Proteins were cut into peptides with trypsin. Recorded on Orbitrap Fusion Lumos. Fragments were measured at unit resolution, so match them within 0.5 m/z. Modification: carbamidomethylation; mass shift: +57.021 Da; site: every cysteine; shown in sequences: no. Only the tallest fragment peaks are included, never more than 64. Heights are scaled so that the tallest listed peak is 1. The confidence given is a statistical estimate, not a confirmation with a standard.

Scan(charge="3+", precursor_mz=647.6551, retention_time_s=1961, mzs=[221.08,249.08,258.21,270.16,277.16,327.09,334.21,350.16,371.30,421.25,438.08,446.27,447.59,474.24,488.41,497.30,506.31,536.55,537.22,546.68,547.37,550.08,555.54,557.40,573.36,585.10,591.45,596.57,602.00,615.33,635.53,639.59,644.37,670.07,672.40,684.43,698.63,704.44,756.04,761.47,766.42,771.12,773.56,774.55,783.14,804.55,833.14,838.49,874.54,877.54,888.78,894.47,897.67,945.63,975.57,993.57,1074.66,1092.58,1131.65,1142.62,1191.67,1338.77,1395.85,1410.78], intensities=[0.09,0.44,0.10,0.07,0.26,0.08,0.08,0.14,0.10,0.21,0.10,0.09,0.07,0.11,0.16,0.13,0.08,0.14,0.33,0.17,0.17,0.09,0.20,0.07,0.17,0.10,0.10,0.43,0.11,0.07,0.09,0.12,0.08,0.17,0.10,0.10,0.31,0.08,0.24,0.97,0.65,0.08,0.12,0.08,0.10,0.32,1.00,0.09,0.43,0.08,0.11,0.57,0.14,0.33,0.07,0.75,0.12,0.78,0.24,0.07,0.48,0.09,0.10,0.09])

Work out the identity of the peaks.
766.42 (y6); 894.47 (y7); 993.57 (y8); 497.30 (y8++); 1092.58 (y9); 546.68 (y9++); 1191.67 (y10); 596.57 (y10++); 1338.77 (y11); 670.07 (y11++); 1395.85 (y12); 698.63 (y12++); 756.04 (y13++); 804.55 (y14++); 833.14 (y15++); 897.67 (y16++); 277.16 (b2); 334.21 (b3); 877.54 (y7-NH3); 975.57 (y8-H2O); 488.41 (y8-H2O++); 1410.78 (b13-H2O); 249.08 (a2)

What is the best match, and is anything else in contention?
* FEGPDGFVVVQPREEHV: near certain

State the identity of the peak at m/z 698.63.
Assignment for m/z 698.63: y12++, i.e. the last 12 residues (GFVVVQPREEHV), charge 2+.